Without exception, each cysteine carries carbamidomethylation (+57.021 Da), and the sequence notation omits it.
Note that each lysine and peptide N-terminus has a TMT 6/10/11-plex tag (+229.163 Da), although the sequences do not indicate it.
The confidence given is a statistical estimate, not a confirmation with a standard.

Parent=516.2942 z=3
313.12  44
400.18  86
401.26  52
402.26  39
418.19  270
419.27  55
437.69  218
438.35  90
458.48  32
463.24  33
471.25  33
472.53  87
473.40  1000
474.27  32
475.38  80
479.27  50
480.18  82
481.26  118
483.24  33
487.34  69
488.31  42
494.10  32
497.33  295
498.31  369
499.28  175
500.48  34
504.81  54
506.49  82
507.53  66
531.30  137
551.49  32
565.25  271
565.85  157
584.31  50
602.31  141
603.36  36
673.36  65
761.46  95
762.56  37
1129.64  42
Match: ALFAELAAIPSQS
Match probability: 0.90
Bonds covered: 5 of 12; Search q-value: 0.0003; Source protein: 2-succinyl-5-enolpyruvyl-6-hydroxy-3-cyclohexene-1-carboxylate synthase (menD, Q31NA4); Residues: 570-582; Organism: Synechococcus elongatus; Order not fixed by the main ion series: A1-E5, P10-S13
Ion assignments: 400.18 y4-H2O, 418.19 y4, 419.27 y4 13C, 437.69 b6²⁺, 473.40 b7²⁺, 531.30 y5, 565.25 b9²⁺, 584.31 y6-H2O, 602.31 y6, 603.36 y6 13C, 673.36 y7, 761.46 b5, 762.56 b5 13C, 1129.64 b9

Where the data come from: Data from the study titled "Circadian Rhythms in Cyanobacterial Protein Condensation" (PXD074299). Species sampled: Synechococcus elongatus PCC 7942 = FACHB-805. Conditions of this sample: strain: PCC 7942; time: dawn; extract: insoluble pellet fraction. The proteins were cleaved with trypsin. Instrument = Orbitrap Fusion Lumos; fragmentation = CID. Fragment masses are of low resolution, good to about 0.5 m/z.